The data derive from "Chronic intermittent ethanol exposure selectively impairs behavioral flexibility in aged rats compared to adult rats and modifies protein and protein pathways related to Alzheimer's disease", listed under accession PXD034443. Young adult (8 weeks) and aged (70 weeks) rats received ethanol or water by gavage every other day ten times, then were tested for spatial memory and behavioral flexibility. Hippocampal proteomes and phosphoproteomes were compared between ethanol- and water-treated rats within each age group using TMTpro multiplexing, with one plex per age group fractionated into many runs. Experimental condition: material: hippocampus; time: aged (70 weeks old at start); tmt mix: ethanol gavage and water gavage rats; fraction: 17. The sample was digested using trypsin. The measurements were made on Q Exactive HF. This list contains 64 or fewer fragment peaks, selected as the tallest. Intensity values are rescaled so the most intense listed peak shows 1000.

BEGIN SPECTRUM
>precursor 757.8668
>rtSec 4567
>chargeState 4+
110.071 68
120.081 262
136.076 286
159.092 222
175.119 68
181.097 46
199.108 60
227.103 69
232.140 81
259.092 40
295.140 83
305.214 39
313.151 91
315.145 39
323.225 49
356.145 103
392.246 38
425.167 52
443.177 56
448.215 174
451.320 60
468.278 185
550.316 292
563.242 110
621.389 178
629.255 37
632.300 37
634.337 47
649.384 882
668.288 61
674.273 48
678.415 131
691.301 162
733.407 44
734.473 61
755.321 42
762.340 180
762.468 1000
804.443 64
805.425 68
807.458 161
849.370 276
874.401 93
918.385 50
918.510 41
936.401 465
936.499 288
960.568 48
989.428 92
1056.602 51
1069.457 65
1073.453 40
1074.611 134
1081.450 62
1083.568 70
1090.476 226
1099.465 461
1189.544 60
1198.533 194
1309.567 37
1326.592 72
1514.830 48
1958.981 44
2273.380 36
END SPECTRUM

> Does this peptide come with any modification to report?
Yes; a TMTpro tag on the N-terminus.

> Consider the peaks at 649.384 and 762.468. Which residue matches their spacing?
The spacing of 113.084 matches leucine or isoleucine (L/I), whose residue mass is 113.084.

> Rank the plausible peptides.
[+304.2071]-STGVLPTNPEESWQVYSSAQDSEGR - secure, 99%

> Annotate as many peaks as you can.
136.08 [Y immonium] | 159.09 [W immonium] | 175.12 [y1] | 181.10 [y3²⁺] | 199.11 [internal-PT] | 227.10 [internal-PE] | 232.14 [y2] | 259.09 [internal-EE] | 295.14 [internal-PTN-H2O] | 305.21 [cleaved tag] | 313.15 [internal-PTN] | 315.15 [internal-WQ] | 356.15 [internal-PEE] | 392.25 [b1] | 443.18 [internal-PEES] | 448.22 [y4] | 550.32 [b3] | 563.24 [y5] | 621.39 [a4] | 629.26 [internal-PEESW] | 649.38 [b4] | 668.29 [internal-PTNPEE] | 674.27 [y6-NH3] | 691.30 [y6] | 734.47 [a5] | 762.34 [y7] | 762.47 [b5] | 849.37 [y8] | 918.39 [y9-H2O] | 936.40 [y9] | 960.57 [b7] | 1056.60 [b8-H2O] | 1074.61 [b8] | 1081.45 [y10-H2O] | 1099.47 [y10] | 1198.53 [y11] | 1309.57 [y12-NH3] | 1326.59 [y12]

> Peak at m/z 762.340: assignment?
The peak at m/z 762.340 is y7: the last 7 residues (AQDSEGR), charge 1+.

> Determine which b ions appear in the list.
b1, b3, b4, b5, b7 and b8.

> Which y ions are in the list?
y1, y2, y3, y4, y5, y6, y7, y8, y9, y10, y11 and y12.

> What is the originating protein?
Noelin (Olfm1, Q62609), residues 48 to 72.